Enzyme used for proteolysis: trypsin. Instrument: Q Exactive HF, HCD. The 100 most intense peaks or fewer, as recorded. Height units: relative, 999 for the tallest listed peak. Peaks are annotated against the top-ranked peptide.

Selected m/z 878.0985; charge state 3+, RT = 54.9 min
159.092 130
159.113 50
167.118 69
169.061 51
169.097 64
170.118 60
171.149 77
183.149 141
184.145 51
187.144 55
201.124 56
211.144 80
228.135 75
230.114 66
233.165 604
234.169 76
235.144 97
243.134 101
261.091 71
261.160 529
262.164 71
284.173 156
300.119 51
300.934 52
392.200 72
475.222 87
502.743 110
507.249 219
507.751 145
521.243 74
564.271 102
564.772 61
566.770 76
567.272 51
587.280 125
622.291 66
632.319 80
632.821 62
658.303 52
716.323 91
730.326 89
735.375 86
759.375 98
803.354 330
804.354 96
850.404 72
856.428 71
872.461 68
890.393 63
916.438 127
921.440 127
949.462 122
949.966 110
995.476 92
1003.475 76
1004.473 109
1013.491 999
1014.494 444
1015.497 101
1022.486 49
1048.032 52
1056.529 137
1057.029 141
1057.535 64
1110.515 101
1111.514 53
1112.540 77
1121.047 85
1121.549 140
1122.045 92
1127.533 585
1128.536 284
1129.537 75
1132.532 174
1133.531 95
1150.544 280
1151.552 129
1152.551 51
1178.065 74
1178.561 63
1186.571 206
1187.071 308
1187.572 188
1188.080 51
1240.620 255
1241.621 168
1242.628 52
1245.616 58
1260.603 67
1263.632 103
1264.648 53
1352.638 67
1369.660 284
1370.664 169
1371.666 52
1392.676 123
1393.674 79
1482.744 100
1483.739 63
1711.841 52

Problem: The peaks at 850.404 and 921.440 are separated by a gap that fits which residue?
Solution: Gap: 71.036 | Match: alanine (A) | Residue mass: 71.037

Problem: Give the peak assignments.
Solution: int. PL-CO (183.149), int. LS (201.124), int. PL (211.144), int. IN (228.135), int. TQ (230.114), a2 (233.165), a2 iso1 (234.169), int. IE (243.134), int. ME (261.091), b2 (261.160), b2 iso1 (262.164), y2 (284.173), b3 (392.200), int. MEK(hib) (475.222), b8-H2O 2+ (502.743), y9 2+ (507.249), y9 2+ iso1 (507.751), b4 (521.243), y10 2+ (564.271), y10 2+ iso1 (564.772), b9-H2O 2+ (566.770), b9-H2O 2+ iso1 (567.272), y5 (587.280), int. FMEK(hib) (622.291), b10 2+ (632.319), b10 2+ iso1 (632.821), y6 (716.323), b5 (735.375), y7 (803.354), y7 iso1 (804.354), b6 (850.404), y15 2+ (856.428), y8 (916.438), b7 (921.440), y17 2+ (949.462), y17 2+ iso1 (949.966), y9-H2O (995.476), b8-H2O (1004.473), y9 (1013.491), y9 iso1 (1014.494), y9 iso2 (1015.497), b8 (1022.486), y18 2+ (1056.529), y18 2+ iso1 (1057.029), y18 2+ iso2 (1057.535), y10-NH3 (1110.515), y10-NH3 iso1 (1111.514), y19-NH3 2+ (1112.540), y19 2+ (1121.047), y19 2+ iso1 (1121.549), y19 2+ iso2 (1122.045), y10 (1127.533), y10 iso1 (1128.536), y10 iso2 (1129.537), b9-H2O (1132.532), b9-H2O iso1 (1133.531), b9 (1150.544), b9 iso1 (1151.552), b9 iso2 (1152.551), y20-NH3 2+ (1178.065), y20-NH3 2+ iso1 (1178.561), y20 2+ (1186.571), y20 2+ iso1 (1187.071), y20 2+ iso2 (1187.572), y20 2+ iso3 (1188.080), y11 (1240.620), y11 iso1 (1241.621), y11 iso2 (1242.628), b10-H2O (1245.616), b10 (1263.632), y12-NH3 (1352.638), y12 (1369.660), y12 iso1 (1370.664), y12 iso2 (1371.666), b11 (1392.676), b11 iso1 (1393.674), y13 (1482.744), y13 iso1 (1483.739), y15 (1711.841)

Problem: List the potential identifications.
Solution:
* IFMEK(hib)DATQIEINPLSETSDHK (85%)

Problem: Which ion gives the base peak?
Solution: For m/z 1013.491, the assignment is y9: the last 9 residues (PLSETSDHK), charge 1+.

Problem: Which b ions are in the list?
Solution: b2, b3, b4, b5, b6, b7, b8, b9, b10 and b11.

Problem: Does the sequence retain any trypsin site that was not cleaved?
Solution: No missed sites.

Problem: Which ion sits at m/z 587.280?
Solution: That peak, m/z 587.280, is y5: the last 5 residues (TSDHK), charge 1+.